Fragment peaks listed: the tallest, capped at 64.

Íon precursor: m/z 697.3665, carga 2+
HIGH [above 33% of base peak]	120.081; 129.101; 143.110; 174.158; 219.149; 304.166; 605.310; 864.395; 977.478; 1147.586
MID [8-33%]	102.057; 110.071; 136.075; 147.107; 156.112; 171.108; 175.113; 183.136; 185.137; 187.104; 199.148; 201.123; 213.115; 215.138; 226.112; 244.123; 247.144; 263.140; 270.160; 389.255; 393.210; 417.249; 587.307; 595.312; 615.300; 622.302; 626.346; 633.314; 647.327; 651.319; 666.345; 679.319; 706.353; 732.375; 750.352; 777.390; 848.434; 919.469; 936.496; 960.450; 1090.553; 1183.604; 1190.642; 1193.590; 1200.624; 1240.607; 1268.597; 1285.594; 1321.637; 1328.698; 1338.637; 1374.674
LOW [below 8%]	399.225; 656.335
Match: FVGLLNQNDFAR, probability 99%
Chemical formula: C63H96N18O18; Calculated monoisotopic mass: 1392.7150 Da; Error: +2.5 ppm; Share of listed intensity explained: 35%; Backbone bonds with an ion: 5 of 11; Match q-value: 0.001
Interpreted peaks: 120.081: imm(F), 219.149: a2, 247.144: b2, 304.166: b3, 389.255: a4, 417.249: b4, 750.352: y6, 864.395: y7, 960.450: y8-NH3, 977.478: y8, 1147.586: y10

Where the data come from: The digesting enzyme was trypsin.